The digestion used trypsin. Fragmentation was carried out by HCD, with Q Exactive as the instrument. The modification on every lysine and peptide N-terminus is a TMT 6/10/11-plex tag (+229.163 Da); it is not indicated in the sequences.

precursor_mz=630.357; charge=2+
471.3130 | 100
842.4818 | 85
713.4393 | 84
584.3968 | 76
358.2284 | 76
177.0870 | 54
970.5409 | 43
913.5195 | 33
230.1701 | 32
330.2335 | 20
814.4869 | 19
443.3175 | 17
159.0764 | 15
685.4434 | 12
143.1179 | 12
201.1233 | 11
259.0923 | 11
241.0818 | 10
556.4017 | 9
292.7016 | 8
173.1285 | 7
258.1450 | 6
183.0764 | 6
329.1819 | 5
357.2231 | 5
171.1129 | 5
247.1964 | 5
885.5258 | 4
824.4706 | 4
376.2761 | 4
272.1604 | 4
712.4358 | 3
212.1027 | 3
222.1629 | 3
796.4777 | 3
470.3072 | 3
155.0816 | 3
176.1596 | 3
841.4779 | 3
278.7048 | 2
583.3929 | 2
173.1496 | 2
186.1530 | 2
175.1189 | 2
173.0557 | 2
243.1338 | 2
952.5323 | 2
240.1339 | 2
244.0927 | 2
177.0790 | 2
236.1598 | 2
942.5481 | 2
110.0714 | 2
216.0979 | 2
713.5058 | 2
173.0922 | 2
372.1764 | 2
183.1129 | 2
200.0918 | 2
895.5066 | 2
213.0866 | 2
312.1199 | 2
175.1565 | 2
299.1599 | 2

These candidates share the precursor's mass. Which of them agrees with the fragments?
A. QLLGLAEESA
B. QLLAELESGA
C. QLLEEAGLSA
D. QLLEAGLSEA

C, QLLEEAGLSA. b and y ions matched to peaks: 4 for A, 3 for B, 8 for C and 4 for D.

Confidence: 99%
Fragment assignments:
  177.0870 y2
  358.2284 b1
  471.3130 b2
  584.3968 b3
  713.4393 b4
  842.4818 b5
  913.5195 b6
  970.5409 b7
  159.0764 y2-H2O
  272.1604 y3-H2O
  329.1819 y4-H2O
  824.4706 b5-H2O
  895.5066 b6-H2O
  952.5323 b7-H2O
  330.2335 a1
  443.3175 a2
  556.4017 a3
  685.4434 a4
  814.4869 a5
  885.5258 a6
  942.5481 a7
  143.1179 GL-CO internal
  171.1129 GL internal
  173.1285 LS-CO internal
  183.1129 LS-H2O internal
  201.1233 LS internal
  240.1339 GLS-H2O internal
  241.0818 EE-H2O internal
  243.1338 LE internal
  258.1450 GLS internal
  259.0923 EE internal
  372.1764 LEE internal
  230.1701 cleaved tag